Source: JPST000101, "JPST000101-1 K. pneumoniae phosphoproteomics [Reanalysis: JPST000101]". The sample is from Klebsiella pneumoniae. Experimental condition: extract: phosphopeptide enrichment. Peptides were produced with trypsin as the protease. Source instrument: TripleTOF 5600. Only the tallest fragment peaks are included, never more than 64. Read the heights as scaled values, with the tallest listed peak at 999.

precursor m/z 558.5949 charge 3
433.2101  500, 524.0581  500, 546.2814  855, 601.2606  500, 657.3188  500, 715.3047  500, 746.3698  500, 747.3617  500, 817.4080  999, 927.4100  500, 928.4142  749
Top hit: (+57.02)-REEENAAAAEIEER
Chance of being right: 0.35
Measured neutral mass: 1672.763 Da
Fragment ions: 433.2101 y3 | 746.3698 y6 | 817.4080 y7 | 601.2606 b4 | 715.3047 b5 | 928.4142 b8 | 657.3188 y5-H2O